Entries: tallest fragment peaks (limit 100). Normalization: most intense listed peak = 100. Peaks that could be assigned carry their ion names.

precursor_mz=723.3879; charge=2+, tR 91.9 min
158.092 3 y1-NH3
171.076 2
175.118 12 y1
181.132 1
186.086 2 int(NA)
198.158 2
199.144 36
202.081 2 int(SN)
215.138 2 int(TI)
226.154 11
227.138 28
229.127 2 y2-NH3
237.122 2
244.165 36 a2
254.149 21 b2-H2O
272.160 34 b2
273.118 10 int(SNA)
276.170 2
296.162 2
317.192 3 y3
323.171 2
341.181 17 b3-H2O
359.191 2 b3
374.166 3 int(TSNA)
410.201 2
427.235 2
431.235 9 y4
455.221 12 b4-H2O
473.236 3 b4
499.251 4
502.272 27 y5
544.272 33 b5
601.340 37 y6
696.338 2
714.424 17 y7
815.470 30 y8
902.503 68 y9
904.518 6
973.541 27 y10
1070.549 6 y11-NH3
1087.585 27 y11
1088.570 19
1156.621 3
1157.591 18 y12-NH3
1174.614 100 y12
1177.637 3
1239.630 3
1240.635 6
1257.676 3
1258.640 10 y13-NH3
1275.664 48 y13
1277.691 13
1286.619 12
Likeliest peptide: (+57.02)-ITSNASTIVANAAR
Assignment confidence: 0.80
Competing matches: other, 0.20
Precursor neutral mass: 1444.761 Da

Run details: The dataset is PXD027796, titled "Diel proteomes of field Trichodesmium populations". Sample conditions: organism: Trichodesmium; material: colonies of mixed morphology; setting: open ocean surface, subtropical Atlantic; extract: SDS protein extract, tryptic digest. Digestion was done with trypsin. Data acquired on Q Exactive HF.